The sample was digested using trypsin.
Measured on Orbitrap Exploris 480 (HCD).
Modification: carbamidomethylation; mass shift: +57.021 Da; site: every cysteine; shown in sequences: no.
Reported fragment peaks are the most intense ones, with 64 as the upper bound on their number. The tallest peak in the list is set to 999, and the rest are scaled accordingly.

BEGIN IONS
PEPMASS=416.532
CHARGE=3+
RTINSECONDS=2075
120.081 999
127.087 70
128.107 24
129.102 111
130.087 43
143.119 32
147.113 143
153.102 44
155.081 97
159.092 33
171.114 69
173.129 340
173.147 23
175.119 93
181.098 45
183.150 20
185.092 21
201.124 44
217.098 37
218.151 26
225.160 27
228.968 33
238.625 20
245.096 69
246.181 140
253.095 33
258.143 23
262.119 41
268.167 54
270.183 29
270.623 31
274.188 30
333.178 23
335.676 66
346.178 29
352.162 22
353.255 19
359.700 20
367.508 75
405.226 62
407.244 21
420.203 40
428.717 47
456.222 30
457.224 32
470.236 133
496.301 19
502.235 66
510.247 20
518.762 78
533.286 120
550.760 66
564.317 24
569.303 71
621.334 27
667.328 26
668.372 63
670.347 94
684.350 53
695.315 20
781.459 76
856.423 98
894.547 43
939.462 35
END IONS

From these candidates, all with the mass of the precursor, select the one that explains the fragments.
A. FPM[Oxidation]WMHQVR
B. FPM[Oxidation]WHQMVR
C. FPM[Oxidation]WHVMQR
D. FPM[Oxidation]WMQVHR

B fits best.

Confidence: 0.99
Explained peaks: imm F = 120.081; imm W = 159.092; y1 = 175.119; internal PM[Oxidation]-CO = 217.098; internal PM[Oxidation] = 245.096; y2 = 274.188; y5^2 = 335.676; y8^3 = 367.508; y3 = 405.226; y6-NH3^2 = 420.203; y6^2 = 428.717; y7-CH4SO^2 = 470.236; y7^2 = 502.235; y8-CH4SO^2 = 518.762; y4 = 533.286; y8^2 = 550.760; y5 = 670.347; y6 = 856.423; y7-CH4SO = 939.462